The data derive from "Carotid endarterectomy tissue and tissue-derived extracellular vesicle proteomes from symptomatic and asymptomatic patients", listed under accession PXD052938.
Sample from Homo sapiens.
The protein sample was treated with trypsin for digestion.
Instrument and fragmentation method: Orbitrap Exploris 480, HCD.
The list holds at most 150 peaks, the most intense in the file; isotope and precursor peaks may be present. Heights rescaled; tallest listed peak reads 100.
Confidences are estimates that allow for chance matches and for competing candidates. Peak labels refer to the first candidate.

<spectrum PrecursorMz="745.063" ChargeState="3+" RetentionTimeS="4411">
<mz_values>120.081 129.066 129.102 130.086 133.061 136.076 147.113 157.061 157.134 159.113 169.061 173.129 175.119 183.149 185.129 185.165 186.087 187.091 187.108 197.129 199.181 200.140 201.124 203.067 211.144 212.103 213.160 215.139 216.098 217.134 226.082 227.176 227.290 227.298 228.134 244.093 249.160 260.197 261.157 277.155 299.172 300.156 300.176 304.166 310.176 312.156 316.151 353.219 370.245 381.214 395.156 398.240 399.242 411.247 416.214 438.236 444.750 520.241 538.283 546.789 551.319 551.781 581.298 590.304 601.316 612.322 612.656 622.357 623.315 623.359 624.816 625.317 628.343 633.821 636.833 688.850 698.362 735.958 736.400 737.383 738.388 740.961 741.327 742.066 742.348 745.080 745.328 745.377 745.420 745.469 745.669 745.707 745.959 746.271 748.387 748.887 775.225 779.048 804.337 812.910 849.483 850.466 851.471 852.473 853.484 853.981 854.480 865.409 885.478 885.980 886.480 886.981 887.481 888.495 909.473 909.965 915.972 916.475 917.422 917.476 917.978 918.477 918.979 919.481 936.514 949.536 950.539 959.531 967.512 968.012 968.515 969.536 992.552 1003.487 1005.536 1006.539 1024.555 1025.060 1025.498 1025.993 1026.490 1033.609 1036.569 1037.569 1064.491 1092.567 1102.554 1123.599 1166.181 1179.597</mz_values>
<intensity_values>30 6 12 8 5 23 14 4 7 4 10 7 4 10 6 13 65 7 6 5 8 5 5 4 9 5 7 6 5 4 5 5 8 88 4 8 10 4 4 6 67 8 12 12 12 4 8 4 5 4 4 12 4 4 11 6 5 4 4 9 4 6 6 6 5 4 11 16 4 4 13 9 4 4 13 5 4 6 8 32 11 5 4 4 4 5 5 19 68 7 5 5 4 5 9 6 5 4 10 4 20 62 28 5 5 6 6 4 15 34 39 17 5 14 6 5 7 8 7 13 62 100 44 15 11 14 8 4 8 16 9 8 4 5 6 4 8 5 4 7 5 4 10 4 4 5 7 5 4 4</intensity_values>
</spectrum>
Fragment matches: y1 +K (147.11) | y2 +Y (310.18) | y3 +Q (438.24) | y4 +L (551.32) | y5 +A (622.36) | y6 +D (737.38) | y7 +I (850.47) | y8 +V (949.54) | y9 +S (1036.57) | y10 +S (1123.60) | b2 +SD (203.07) | b3 +I (316.15) | b6 +VAH (623.32) | b7 +L (736.40) | b8 +L (849.48) | b9 +S (936.51) | y1-18 (129.10) | y1-17 (130.09) | b10-18 (1005.54) | b11-18 (1092.57) | b11-18^2+ (546.79) | b12-18 (1179.60) | b12-18^2+ (590.30) | b13-18^2+ (633.82) | IDA internal (300.16) | imm Y (136.08) | y5 isotope (623.36) | y6 isotope (738.39) | y7 isotope (851.47) | y7 2nd isotope (852.47) | y7 3rd isotope (853.48) | y8 isotope (950.54) | b10-18 isotope (1006.54) | y9 isotope (1037.57)
Peptide call: SDIVAHLLSSSSSVIDALQYK (99%)
PTMs: none | Formula: C98H161N25O34 | Intensity explained: 23% | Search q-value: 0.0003 | Source protein: Apolipoprotein B-100 (APOB, P04114) | Organism: Homo sapiens | Neutral mass: 2232.167 Da | Termini: one end was not made by the enzyme | Order not shown by the fragments: S1-D2, V4-H6